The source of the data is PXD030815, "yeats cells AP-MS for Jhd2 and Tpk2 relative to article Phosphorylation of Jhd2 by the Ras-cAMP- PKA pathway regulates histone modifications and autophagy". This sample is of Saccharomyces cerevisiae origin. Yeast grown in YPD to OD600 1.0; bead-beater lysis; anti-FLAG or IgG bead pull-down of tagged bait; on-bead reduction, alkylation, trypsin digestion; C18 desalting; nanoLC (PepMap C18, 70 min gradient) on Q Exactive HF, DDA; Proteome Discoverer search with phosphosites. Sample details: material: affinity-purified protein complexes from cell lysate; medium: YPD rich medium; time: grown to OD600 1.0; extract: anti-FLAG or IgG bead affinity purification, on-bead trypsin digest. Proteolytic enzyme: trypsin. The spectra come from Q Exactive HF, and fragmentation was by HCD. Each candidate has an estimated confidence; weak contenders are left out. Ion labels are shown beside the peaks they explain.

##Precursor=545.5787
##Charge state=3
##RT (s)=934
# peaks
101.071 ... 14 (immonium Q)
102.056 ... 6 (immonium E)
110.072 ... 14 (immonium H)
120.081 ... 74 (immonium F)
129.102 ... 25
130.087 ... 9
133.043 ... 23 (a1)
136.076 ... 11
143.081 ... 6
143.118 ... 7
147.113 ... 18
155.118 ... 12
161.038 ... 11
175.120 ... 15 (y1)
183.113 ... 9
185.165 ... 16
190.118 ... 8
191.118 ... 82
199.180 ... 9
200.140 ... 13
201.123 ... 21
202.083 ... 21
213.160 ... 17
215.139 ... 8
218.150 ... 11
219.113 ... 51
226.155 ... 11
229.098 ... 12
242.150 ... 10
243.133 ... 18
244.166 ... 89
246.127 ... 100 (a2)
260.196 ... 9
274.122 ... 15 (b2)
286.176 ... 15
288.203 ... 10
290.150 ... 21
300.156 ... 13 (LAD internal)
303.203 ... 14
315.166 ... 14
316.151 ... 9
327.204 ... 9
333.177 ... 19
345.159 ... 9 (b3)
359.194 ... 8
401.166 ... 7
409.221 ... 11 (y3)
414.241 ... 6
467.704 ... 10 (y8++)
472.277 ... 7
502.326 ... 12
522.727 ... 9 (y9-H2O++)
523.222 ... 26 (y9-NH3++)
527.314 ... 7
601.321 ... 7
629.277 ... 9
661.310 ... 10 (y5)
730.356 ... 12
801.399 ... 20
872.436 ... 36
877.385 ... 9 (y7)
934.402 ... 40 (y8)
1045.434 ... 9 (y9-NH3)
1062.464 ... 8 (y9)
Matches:
1) C[Carbamidomethyl]LADLQGSEDHSFR, 99%
Monoisotopic mass: 1633.7155 Da; Matched intensity: 35%; Backbone bonds with an ion: 8 of 13; Termini: one end was not made by the enzyme; Order taken from the database: C1-L2, D4-L5, S8-E9, D10-H11, S12-F13